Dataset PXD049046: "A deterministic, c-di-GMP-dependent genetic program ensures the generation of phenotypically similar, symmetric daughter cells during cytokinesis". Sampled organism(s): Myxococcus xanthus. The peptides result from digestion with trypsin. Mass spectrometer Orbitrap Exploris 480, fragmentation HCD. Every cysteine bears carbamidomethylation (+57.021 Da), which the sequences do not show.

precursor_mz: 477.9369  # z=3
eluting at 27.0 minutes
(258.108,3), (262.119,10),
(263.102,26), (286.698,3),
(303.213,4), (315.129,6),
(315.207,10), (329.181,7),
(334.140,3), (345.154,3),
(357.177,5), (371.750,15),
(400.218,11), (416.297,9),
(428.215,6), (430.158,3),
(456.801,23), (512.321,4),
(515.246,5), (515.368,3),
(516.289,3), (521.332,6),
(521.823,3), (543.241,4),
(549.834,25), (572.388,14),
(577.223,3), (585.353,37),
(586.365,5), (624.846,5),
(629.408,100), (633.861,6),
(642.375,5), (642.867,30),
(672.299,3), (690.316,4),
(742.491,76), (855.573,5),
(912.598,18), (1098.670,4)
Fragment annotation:
  303.213 y(2)+ +KR
  416.297 y(3)+ +L
  515.368 y(4)+ +V
  572.388 y(5)+ +G
  286.698 y(5)++
  629.408 y(6)+ +G
  315.207 y(6)++
  742.491 y(7)+ +I
  371.750 y(7)++
  855.573 y(8)+ +I
  912.598 y(9)+ +G
  456.801 y(9)++
  521.332 y(10)++ +E
  1098.670 y(11)+ +G
  549.834 y(11)++
  585.353 y(12)++ +A
  642.867 y(13)++ +N[+0.9840]
  263.102 b(2)+ +FN[+0.9840]
  334.140 b(3)+ +A
  577.223 b(6)+ +GEG
  690.316 b(7)+ +I
  512.321 y(10)-H2O++
  633.861 y(13)-H2O++
  672.299 b(7)-H2O+
  258.108 internal AGE
  315.129 internal AGEG
  357.177 internal GEGI
ID: FN[+0.9840]AGEGIIGGVLKR [very high]
Chemical formula: C64H106N18O19
Precursor mass error: +0.5 ppm
Intensity explained: 86%
Backbone bonds with an ion: 12 of 13
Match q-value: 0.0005
Residues whose order the peaks leave open: K13-R14